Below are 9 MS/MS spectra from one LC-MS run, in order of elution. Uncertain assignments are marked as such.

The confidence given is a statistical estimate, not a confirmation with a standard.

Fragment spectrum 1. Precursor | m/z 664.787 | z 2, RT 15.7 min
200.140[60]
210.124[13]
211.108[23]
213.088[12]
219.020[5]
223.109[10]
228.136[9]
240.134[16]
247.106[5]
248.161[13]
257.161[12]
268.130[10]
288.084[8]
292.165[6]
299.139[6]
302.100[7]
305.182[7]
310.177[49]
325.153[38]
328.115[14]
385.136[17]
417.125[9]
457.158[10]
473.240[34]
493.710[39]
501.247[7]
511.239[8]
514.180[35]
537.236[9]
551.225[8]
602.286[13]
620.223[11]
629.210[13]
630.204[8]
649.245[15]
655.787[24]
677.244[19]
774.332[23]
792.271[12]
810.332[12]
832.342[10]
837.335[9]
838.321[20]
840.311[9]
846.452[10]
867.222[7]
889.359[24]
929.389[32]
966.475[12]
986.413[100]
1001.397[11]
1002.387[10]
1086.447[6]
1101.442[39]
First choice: QVDPDD(cam)EYYK
Est. probability: 0.70
Could also be: none close
Measured neutral mass: 1327.559 Da
Marked peaks: 986.413 y7, 200.140 a2, 310.177 y2, 1101.442 y8, 493.710 y7²⁺, 325.153 b3-H2O, 514.180 internal PDD(cam)E, 473.240 y3, 655.787 precursor-H2O²⁺, 889.359 y6, 774.332 y5, 211.108 b2-NH3, 838.321 b7-H2O, 677.244 internal PDD(cam)EY, 385.136 internal PDD(cam), 328.115 internal DPD, 602.286 y4, 210.124 b2-H2O, 213.088 internal DP, 1001.397 b8-H2O, 840.311 internal PDD(cam)EYY, 417.125 internal DD(cam)E, 228.136 b2, 537.236 b5-H2O, 551.225 y8²⁺, 288.084 internal DD(cam), 302.100 internal D(cam)E, 292.165 y2-H2O

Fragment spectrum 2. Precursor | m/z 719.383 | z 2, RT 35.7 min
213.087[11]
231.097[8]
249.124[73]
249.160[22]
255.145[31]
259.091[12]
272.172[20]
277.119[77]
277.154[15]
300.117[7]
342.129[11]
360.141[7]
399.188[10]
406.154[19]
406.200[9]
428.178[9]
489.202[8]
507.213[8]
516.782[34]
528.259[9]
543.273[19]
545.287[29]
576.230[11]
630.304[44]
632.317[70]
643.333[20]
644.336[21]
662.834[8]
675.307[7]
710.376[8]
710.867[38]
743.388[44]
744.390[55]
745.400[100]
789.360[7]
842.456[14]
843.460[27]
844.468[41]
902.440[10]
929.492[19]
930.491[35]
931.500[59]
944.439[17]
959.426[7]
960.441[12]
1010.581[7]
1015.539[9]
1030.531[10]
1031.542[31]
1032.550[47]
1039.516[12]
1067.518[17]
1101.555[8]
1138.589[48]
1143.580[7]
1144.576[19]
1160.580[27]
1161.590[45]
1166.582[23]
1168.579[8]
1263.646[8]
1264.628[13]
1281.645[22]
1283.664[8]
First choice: IYELLNNGQVPR + a sodium ion in place of a proton (+21.982 Da) (site open)
Est. probability: 0.90
Could also be: none close
Measured neutral mass: 1436.751 Da
Marked peaks: 1138.589 a10, 1161.590 y10, 710.867 precursor-NH3²⁺, 255.145 y2-NH3, 1166.582 b10, 249.160 a2, 272.172 y2, 1144.576 y10-NH3, 1067.518 b9, 277.154 b2, 1039.516 a9, 428.178 b3, 662.834 y11²⁺, 1263.646 b11, 710.376 precursor-H2O²⁺, 1010.581 y9, 1143.580 y10-H2O

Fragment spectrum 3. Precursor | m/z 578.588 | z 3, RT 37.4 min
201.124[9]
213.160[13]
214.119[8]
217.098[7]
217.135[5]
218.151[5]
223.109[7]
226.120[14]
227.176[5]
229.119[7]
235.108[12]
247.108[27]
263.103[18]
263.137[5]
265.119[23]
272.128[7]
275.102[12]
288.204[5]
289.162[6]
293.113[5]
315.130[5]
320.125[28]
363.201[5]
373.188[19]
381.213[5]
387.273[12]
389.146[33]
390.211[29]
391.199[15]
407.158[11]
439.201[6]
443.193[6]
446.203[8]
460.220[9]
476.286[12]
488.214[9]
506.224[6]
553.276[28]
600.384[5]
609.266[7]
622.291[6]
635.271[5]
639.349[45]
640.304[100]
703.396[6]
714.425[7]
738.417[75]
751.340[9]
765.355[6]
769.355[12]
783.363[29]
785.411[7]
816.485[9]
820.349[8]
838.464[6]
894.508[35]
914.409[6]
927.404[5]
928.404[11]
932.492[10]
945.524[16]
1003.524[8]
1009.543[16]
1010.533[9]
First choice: EYNVEANME(me)SYTNR
Est. probability: 0.90
Could also be: none close
Theoretical neutral mass: 1732.7363 Da; Bonds covered: 10 of 13; Measured neutral mass: 1732.742 Da
Marked peaks: 640.304 y5, 389.146 b3-H2O, 783.363 y6, 390.211 y3, 553.276 y4, 265.119 a2, 373.188 y3-NH3, 275.102 b2-H2O, 407.158 b3, 488.214 b4-H2O, 820.349 b7, 506.224 b4, 765.355 y6-H2O, 289.162 y2, 622.291 y5-H2O, 914.409 y7, 635.271 b5, 293.113 b2, 315.130 internal EAN

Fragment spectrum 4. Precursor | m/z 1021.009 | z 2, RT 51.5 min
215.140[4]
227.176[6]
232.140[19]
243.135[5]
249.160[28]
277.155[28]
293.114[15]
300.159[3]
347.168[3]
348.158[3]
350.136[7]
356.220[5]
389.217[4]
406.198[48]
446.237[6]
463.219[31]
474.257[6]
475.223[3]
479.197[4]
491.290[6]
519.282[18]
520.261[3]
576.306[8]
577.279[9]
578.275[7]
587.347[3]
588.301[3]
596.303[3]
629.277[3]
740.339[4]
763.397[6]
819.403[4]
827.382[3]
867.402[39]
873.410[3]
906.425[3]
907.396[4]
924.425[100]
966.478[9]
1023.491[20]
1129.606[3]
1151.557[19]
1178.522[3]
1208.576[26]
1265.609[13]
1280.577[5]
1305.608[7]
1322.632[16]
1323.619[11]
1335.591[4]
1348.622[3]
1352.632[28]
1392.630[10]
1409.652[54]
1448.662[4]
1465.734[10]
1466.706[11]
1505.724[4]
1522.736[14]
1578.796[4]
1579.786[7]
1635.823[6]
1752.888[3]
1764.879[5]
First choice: none found
Measured neutral mass: 2040.003 Da

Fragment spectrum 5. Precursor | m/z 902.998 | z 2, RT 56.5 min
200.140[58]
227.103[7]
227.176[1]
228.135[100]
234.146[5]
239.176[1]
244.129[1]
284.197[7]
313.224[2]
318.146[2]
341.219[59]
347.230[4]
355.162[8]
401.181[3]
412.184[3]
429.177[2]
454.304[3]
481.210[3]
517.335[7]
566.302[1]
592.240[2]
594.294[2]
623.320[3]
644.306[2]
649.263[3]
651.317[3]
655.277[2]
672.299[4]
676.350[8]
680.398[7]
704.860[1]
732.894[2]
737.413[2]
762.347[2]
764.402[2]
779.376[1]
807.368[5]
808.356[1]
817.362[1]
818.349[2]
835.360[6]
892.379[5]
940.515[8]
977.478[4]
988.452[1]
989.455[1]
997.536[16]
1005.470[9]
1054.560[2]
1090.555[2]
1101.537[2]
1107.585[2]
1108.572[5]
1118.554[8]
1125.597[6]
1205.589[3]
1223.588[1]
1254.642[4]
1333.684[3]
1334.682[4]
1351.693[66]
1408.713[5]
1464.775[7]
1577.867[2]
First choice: (cam)-GLIIPEQGPYYGILSK
Est. probability: 0.70
Could also be: none close
Measured neutral mass: 1803.981 Da
Marked peaks: 228.135 b2, 1351.693 y12, 341.219 b3, 200.140 a2, 997.536 y9, 940.515 y8, 676.350 y12²⁺, 355.162 internal PEQ, 680.398 b6, 227.103 internal PE, 1464.775 y13, 517.335 y5, 284.197 internal GIL, 1125.597 b10, 1108.572 b10-NH3, 234.146 y2, 1254.642 y11, 347.230 y3, 1334.682 y12-H2O 13C, 672.299 internal PEQGPY, 1333.684 y12-H2O, 412.184 internal PEQG, 481.210 internal GPYY, 454.304 b4, 732.894 y13²⁺, 594.294 internal PYYGI, 1577.867 y14, 313.224 a3, 1107.585 b10-H2O, 318.146 internal GPY, 227.176 internal LI

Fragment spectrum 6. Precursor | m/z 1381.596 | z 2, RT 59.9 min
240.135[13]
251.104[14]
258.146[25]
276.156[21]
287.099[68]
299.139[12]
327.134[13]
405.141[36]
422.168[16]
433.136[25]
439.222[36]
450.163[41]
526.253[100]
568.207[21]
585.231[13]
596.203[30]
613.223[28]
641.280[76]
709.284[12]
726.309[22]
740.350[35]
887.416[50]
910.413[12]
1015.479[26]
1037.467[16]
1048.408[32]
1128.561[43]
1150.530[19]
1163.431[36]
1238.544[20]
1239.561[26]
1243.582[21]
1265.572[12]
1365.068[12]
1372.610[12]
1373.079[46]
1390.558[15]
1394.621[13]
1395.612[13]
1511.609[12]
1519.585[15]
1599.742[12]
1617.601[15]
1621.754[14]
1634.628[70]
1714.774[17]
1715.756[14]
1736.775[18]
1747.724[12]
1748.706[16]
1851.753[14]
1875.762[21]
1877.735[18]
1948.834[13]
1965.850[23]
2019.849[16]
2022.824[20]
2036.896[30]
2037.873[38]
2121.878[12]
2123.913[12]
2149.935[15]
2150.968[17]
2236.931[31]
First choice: NGDYYLANDDNIEDIQFVDSYEK + a sodium ion in place of a proton (+21.982 Da) (site open)
Est. probability: 0.90
Could also be: none close
Measured neutral mass: 2761.177 Da
Marked peaks: 526.253 y4, 641.280 y5, 1634.628 b14, 287.099 b3, 887.416 y7, 1373.079 precursor-NH3²⁺, 1128.561 y9, 450.163 b4, 1163.431 b10, 439.222 y3, 740.350 y6, 1048.408 b9, 2236.931 b19, 2036.896 y17, 596.203 b5-NH3, 613.223 b5, 1015.479 y8, 258.146 y2-H2O, 433.136 b4-NH3, 1965.850 y16, 726.309 b6, 1875.762 b16, 276.156 y2, 1243.582 y10, 2022.824 b17, 1238.544 y20²⁺, 1714.774 y14, 2019.849 y17-NH3, 422.168 a4, 1390.558 b12, 1519.585 b13, 1617.601 b14-NH3, 2149.935 y18, 1851.753 y15, 251.104 internal SY, 585.231 a5, 1948.834 y16-NH3, 327.134 internal YY, 1599.742 y13, 299.139 internal YY-CO, 1372.610 y11, 1747.724 b15, 709.284 b6-NH3, 2121.878 b18

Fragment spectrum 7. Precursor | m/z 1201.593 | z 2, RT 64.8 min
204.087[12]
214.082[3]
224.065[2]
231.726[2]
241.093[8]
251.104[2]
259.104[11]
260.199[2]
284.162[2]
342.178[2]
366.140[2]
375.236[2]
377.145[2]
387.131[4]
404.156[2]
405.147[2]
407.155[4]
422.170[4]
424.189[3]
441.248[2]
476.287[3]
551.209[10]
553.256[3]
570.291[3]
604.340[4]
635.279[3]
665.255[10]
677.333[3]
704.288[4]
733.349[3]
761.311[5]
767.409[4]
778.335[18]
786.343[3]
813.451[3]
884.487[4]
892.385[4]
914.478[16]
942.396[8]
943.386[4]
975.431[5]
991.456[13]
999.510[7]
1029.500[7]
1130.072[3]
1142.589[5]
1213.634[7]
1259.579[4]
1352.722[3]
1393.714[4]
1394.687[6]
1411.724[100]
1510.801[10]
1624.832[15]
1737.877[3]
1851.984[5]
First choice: (cam)-NSYENLNVPTALDFYQTSLR
Est. probability: 0.75
Could also be: none close
Measured neutral mass: 2401.171 Da
Marked peaks: 1411.724 y12, 778.335 b6, 914.478 y7, 1624.832 y14, 991.456 b8, 259.104 b2, 551.209 b4, 1510.801 y13, 665.255 b5, 241.093 b2-H2O, 1213.634 y10, 1029.500 y8, 1394.687 y12-NH3, 761.311 b6-NH3, 1142.589 y9, 1851.984 y16, 892.385 b7, 1393.714 y12-H2O, 767.409 y6, 422.170 b3, 604.340 y5, 476.287 y4, 441.248 internal NLNV, 404.156 b3-H2O, 375.236 y3, 251.104 internal SY, 342.178 internal NLN, 405.147 b3-NH3

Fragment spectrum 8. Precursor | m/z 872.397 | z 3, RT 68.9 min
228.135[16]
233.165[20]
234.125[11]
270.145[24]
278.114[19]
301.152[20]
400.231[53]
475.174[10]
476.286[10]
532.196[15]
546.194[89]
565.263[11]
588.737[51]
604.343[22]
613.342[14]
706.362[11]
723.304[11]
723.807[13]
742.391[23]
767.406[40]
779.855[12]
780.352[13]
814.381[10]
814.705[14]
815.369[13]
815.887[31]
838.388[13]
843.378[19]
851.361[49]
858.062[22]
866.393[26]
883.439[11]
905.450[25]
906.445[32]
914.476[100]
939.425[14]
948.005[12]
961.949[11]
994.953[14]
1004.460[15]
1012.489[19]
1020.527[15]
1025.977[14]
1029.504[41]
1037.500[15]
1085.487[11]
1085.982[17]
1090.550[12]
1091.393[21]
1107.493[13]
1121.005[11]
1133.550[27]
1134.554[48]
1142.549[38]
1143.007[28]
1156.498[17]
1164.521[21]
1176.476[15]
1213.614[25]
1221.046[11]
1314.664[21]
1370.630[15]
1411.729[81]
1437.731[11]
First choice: SSINYENMNIPTALDFYQTSLR and a potassium ion in place of a proton (+37.956 Da), position not fixed by the fragments
Est. probability: 0.90
Could also be: none close
Measured neutral mass: 2614.169 Da
Marked peaks: 914.476 y7, 1411.729 y12, 1029.504 y8, 767.406 y6, 866.393 precursor-H2O³⁺, 1213.614 y10, 270.145 b3-H2O, 604.343 y5, 1314.664 y11, 1091.393 b9, 1164.521 y19²⁺, 1012.489 y8-NH3, 1025.977 y17²⁺, 1107.493 y18²⁺, 706.362 y12²⁺, 565.263 b5, 1221.046 y20²⁺, 814.381 y20³⁺, 476.286 y4

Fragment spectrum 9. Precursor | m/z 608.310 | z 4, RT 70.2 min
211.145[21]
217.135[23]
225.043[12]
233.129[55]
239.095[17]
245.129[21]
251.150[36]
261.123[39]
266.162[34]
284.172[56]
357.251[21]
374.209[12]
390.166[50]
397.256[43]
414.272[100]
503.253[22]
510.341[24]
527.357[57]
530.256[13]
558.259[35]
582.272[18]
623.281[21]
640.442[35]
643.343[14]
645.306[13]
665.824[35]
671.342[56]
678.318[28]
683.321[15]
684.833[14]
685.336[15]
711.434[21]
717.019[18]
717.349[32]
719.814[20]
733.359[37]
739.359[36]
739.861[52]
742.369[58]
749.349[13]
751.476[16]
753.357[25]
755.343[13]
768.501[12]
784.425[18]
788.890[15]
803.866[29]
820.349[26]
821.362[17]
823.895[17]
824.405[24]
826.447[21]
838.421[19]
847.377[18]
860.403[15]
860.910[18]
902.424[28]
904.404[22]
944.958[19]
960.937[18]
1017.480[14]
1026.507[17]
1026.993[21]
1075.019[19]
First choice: IPAPYEIYPYLFVDSNILHK with a calcium ion in place of two protons (+37.947 Da) (unlocalised)
Est. probability: 0.90
Could also be: none close
Measured neutral mass: 2429.211 Da
Marked peaks: 742.369 y12²⁺, 671.342 b6, 284.172 y2, 390.166 internal PYE, 397.256 y3, 733.359 y12-H2O²⁺, 558.259 internal PAPYE, 266.162 y2-H2O, 717.349 y17³⁺ 13C, 510.341 y4, 503.253 internal PYEI, 211.145 b2, 1075.019 y17²⁺, 944.958 y15²⁺, 717.019 y17³⁺, 784.425 b7, 823.895 y13²⁺, 685.336 y11-H2O²⁺ 13C, 684.833 y11-H2O²⁺, 1017.480 y16-H2O²⁺, 643.343 a6, 374.209 internal IYP

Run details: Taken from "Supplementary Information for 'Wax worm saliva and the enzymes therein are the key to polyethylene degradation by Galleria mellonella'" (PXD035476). Source organism: Galleria mellonella. The sample: material: saliva; time: larva; medium: beeswax. The peptides result from digestion with trypsin. Acquisition was done on Q Exactive HF.